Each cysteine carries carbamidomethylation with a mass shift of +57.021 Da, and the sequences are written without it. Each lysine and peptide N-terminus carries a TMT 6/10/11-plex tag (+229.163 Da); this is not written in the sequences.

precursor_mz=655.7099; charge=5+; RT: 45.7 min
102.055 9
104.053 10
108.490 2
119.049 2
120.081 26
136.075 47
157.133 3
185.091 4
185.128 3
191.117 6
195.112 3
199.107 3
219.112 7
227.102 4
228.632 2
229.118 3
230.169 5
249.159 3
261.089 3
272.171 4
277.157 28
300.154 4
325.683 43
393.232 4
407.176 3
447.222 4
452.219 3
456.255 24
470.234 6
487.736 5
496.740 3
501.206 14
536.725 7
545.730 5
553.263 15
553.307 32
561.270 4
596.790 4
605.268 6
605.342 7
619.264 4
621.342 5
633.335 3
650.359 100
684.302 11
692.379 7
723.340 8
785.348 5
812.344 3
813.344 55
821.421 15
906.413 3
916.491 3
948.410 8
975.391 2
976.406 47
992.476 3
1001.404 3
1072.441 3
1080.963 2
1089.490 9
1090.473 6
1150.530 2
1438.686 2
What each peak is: y2 = 272.171; y4 = 456.255; y4 2+ = 228.632; y5 = 553.307; y5 2+ = 277.157; y6 = 650.359; y6 2+ = 325.683; b1 = 393.232; b2 = 553.263; b3 = 684.302; b4 = 813.344; b5 = 976.406; b6 = 1089.490; y6-NH3 = 633.335; b13-H3PO4 2+ = 906.413; b16-H2O 2+ = 1080.963; a4 = 785.348; a5 = 948.410; internal-AL-CO = 157.133; internal-PS = 185.091; internal-AL = 185.128; internal-AF-CO = 191.117; internal-PP = 195.112; internal-PT = 199.107; internal-AF = 219.112; internal-PE = 227.102; internal-LD = 229.118; internal-ME = 261.089; internal-ALD = 300.154; internal-FALD = 447.222; internal-PESR = 470.234; imm(E) = 102.055; imm(M) = 104.053; imm(F) = 120.081; imm(Y) = 136.075; intact tag = 230.169
Top hit: YCMEYIPESRPSS(ph)PTAFALDPPPSPR - 0.55; else YCMEYIPESRPS(ph)SPTAFALDPPPSPR - 0.15; else YCMEYIPES(ph)RPSSPTAFALDPPPSPR - 0.15; else YCMEYIPESRPSSPT(ph)AFALDPPPSPR - 0.05
The doubt is over which residue is modified.
Source protein: Histidine ammonia-lyase isoform X1 (hal, A0AC58IU14); Location: 683-708; Species: Danio rerio; Precursor neutral mass: 3273.513 Da

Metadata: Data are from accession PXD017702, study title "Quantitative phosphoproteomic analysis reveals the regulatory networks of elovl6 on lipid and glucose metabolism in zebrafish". Origin (species): Danio rerio. The study asks how loss of the fatty acid elongase elovl6 rewires lipid and glucose metabolism in zebrafish liver. Livers of wild-type and elovl6 knockout fish (three fish pooled per sample, three samples per genotype) were analysed by transcriptomics, TMT proteomics and TMT phosphoproteomics. These runs are high-pH fractions of one TMT-labelled, phosphopeptide-enriched pool holding both genotypes. The sample: material: liver; extract: IMAC phosphopeptide enrichment; tmt mix: wild type and elovl6 knockout livers. The digest was prepared with trypsin. Acquisition: HCD on Q Exactive Plus.